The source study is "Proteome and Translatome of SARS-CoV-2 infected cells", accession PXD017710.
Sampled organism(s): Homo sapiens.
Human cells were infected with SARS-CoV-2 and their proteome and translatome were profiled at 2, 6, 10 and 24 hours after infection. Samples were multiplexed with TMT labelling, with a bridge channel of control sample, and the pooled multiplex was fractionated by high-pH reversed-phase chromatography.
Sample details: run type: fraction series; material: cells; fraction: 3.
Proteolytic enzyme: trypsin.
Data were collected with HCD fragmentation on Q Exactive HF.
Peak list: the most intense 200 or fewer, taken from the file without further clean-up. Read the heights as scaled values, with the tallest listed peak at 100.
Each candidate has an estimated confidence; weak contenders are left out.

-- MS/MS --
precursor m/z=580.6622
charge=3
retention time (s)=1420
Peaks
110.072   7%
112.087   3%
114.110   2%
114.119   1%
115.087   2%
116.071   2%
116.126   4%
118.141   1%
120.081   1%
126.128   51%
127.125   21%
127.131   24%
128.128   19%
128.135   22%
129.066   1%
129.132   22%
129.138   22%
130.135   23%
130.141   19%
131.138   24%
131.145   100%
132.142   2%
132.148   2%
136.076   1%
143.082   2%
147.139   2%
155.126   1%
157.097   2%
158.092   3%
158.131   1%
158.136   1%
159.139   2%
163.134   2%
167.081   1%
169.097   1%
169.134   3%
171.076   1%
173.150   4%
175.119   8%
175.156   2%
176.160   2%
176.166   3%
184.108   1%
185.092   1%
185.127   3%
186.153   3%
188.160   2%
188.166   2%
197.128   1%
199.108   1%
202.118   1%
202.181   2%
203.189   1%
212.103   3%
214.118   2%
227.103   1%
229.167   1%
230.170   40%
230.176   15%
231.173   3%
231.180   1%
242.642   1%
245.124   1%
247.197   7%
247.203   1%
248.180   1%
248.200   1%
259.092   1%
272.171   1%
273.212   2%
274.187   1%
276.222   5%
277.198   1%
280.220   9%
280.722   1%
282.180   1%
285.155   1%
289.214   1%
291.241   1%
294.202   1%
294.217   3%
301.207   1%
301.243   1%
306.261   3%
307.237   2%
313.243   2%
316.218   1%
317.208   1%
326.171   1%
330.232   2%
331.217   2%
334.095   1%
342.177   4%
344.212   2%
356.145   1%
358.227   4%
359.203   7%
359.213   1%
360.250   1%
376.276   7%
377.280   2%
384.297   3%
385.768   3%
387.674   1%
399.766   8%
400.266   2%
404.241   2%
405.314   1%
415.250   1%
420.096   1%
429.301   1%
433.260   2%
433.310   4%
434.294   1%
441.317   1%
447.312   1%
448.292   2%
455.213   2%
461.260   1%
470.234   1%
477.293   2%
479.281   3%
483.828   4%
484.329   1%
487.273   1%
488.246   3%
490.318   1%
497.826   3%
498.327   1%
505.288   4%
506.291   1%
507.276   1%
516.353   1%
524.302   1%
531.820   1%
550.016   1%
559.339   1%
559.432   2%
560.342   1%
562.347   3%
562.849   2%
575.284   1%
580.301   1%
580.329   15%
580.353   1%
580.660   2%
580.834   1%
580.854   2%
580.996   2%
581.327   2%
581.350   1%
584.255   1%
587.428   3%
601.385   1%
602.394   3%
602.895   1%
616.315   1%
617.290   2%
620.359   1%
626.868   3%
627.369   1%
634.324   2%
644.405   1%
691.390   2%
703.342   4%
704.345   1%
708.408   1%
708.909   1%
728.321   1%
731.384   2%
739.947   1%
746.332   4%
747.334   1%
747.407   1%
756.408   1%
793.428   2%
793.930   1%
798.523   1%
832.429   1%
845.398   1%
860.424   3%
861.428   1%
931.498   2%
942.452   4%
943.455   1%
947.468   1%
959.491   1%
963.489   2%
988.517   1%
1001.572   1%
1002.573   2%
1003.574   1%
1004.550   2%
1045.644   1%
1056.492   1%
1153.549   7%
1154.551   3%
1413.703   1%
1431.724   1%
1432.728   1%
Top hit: (tmt)-K(tmt)PNPVEEEPSR
Certainty: 99%
Could also be: none
PTMs: a TMT 6/10/11-plex tag on the N-terminus and a TMT 6/10/11-plex tag on K1; Molecular formula: C70[13C]8H128N18[15N]2O24; Monoisotopic mass: 1738.9619 Da; Precursor error: +1.6 ppm; Share of listed intensity explained: 64%; Backbone bonds with an ion: 9 of 10; Protein: Proliferation marker protein Ki-67 (MKI67, P46013); Position in protein: 2653-2663; Species: Homo sapiens; Neutral mass: 1738.965 Da; Residues whose order the peaks leave open: P9-S10
Fragment matches: R-NH3 immonium = 112.087; reporter ion = 126.128; reporter ion = 127.125; reporter ion = 127.131; reporter ion = 128.128; reporter ion = 128.135; reporter ion = 129.132; reporter ion = 129.138; reporter ion = 130.135; reporter ion = 130.141; reporter ion = 131.138; reporter ion = 131.145; reporter ion 13C = 132.142; reporter ion 13C = 132.148; y1-NH3 = 158.092; y1 = 175.119; cleaved tag = 230.170; cleaved tag 13C = 231.173; y2-NH3 = 245.124; b1++ = 294.217; PVE internal = 326.171; y3-NH3 = 342.177; EEP internal = 356.145; y3 = 359.203; b3++ = 399.766; b3++ 13C = 400.266; b4++ = 448.292; PVEE internal = 455.213; y4-H2O = 470.234; y4 = 488.246; b5++ = 497.826; b5++ 13C = 498.327; a1 = 559.432; b6++ = 562.347; b6++ 13C = 562.849; prec+++ = 580.660; prec+++ 13C = 580.996; prec+++ 13C2 = 581.327; PVEEE internal = 584.255; b1 = 587.428; y5 = 617.290; b7++ = 626.868; b7++ 13C = 627.369; b8++ = 691.390; y6-H2O = 728.321; y6 = 746.332; y6 13C = 747.334; b3 = 798.523; y7 = 845.398; y8 = 942.452; y8 13C = 943.455; y9 = 1056.492; y10 = 1153.549; y10 13C = 1154.551